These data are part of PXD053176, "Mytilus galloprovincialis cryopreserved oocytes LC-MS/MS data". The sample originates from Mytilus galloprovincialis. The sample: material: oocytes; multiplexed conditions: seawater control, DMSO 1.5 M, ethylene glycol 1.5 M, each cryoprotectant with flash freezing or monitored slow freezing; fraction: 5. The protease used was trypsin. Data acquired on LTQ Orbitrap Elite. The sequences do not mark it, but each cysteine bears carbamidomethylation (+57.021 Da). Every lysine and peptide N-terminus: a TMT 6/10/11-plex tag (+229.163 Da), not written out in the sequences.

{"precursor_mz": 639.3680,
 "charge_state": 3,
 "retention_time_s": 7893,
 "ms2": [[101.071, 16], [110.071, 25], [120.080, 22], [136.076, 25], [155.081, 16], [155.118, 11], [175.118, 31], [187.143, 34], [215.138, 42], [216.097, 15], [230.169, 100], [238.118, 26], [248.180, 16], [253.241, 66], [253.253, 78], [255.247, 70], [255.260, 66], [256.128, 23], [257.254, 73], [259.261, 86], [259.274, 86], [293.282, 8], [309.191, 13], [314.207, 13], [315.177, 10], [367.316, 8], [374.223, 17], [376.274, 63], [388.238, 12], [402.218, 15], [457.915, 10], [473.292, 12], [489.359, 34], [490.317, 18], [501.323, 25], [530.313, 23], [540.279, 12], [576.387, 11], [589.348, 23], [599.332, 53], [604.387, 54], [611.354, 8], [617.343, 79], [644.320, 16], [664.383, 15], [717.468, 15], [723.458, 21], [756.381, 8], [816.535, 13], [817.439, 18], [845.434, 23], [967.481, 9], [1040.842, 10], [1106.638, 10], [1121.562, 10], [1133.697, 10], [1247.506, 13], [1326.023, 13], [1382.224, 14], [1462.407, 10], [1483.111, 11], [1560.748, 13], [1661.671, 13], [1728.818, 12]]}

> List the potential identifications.
GSVGSPMPGTVIDIK (99%)

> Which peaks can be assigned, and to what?
tag ion: 230.169
int PGT-H2O: 238.118
int PGT: 256.128
int TVI: 314.207
b2: 374.223
y1: 376.274
b3: 473.292
y2: 489.359
b4: 530.313
a5: 589.348
b5-H2O: 599.332
y3: 604.387
b5: 617.343
y4: 717.468
y5: 816.535
a7: 817.439
b7: 845.434